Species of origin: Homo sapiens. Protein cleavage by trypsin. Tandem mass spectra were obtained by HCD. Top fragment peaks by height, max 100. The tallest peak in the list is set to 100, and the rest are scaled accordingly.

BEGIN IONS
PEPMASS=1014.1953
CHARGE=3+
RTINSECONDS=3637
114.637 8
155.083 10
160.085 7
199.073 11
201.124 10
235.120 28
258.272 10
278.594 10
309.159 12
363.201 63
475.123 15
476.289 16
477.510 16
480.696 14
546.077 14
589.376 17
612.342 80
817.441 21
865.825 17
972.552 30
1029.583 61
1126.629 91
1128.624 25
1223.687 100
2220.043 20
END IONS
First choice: PHPSPTSLSLQSEDLDLPPGGPTQIISTR
Assignment confidence: fairly confident, 90%
PTMs: none | Chemical formula: C132H214N36O46 | Cleavages seen: 10 of 28 | Source protein: Endonuclease/exonuclease/phosphatase family domain-containing protein 1 (EEPD1, Q7L9B9) | Position in protein: 217-245 | Organism: Homo sapiens | Residues whose order the peaks leave open: P1-H2, P3-T6, S7-L8, S9-L17, G21-Q24, S27-R29
Ions assigned: y12 (1223.687), y11 (1126.629), y12^2 (612.342), y3 (363.201), y10 (1029.583), y9 (972.552), b2 (235.120), b8 (817.441), y5 (589.376), y4 (476.289), b6^2 (309.159), int. SL (201.124), int. PG (155.083)